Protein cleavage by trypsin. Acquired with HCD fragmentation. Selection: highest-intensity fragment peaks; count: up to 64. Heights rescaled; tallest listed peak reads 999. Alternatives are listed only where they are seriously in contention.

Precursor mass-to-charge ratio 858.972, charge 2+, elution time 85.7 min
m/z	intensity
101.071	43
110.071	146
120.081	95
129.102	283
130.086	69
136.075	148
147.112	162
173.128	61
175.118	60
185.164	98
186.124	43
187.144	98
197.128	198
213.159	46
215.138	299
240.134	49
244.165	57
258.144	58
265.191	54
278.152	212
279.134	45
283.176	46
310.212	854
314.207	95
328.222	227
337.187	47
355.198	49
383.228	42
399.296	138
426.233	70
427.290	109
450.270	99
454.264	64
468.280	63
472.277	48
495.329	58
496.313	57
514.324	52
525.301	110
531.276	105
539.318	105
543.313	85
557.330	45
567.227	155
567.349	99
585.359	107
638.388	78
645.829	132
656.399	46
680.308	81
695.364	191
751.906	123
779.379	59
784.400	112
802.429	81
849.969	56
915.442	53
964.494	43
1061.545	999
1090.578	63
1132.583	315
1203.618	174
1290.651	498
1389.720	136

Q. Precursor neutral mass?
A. Using (m/z − 1.00728) × 2, the mass is 1715.929 Da.

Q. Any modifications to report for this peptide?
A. Yes, it bears carbamidomethylation on C13.

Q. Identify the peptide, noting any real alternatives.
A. ITLVSAAPGKVIC(cam)EMK
Posterior probability: 99%

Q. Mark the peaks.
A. 1061.545 is y9; 310.212 is b3-H2O; 1290.651 is y12; 1132.583 is y10; 215.138 is b2; 129.102 is y1-H2O; 328.222 is b3; 278.152 is y2; 197.128 is b2-H2O; 695.364 is y13++; 1203.618 is y11; 147.112 is y1; 567.227 is y4; 399.296 is a4; 1389.720 is y13; 645.829 is y12++; 751.906 is y14++; 427.290 is b4; 585.359 is b6; 531.276 is y9++; 567.349 is b6-H2O; 185.164 is LV-CO internal; 187.144 is a2; 314.207 is TLV internal; 802.429 is y15++; 680.308 is y5; 638.388 is b7-H2O; 130.086 is y1-NH3; 779.379 is y6; 258.144 is VSA internal; 495.329 is PGKVI internal; 496.313 is b5-H2O; 849.969 is parent-H2O++; 514.324 is b5; 240.134 is AAP internal; 283.176 is PGK internal; 656.399 is b7; 213.159 is LV internal; 964.494 is y8; 186.124 is GK internal